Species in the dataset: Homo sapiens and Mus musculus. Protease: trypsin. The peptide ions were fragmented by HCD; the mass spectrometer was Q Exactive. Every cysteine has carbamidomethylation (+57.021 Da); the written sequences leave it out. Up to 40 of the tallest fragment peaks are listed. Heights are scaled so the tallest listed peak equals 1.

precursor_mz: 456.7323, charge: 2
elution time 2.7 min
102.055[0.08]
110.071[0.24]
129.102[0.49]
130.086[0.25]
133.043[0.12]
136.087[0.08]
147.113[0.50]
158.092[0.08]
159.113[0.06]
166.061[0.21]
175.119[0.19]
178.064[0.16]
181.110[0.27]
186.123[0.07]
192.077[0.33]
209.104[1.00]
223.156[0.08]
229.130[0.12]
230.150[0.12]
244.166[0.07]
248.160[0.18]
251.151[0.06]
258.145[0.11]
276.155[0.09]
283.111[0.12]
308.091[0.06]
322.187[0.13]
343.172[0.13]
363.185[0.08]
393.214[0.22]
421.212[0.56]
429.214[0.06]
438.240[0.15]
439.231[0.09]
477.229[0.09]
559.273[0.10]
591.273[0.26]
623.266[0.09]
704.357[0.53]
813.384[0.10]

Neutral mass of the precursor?
Neutral mass: 911.450 Da; formula: (m/z − 1.00728) × 2.

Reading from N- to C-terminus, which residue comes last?
K, that is, lysine.

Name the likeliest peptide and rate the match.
{"AHINNSEK": "secure"}

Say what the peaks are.
102.055 -> E immonium, 110.071 -> H immonium, 129.102 -> y1-H2O+, 130.086 -> y1-NH3+, 147.113 -> y1+, 181.110 -> a2+, 209.104 -> b2+, 223.156 -> int HI-CO, 251.151 -> int HI, 258.145 -> y2-H2O+, 276.155 -> y2+, 322.187 -> b3+, 363.185 -> y3+, 421.212 -> y7++, 477.229 -> y4+, 591.273 -> y5+, 704.357 -> y6+

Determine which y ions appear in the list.
y1, y2, y3, y4, y5, y6 and y7.

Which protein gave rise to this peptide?
Integrator complex subunit 13 (INTS13, Q9NVM9, Homo sapiens), residues 542 to 549.

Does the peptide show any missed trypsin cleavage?
Count: 0.

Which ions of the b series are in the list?
b2 and b3.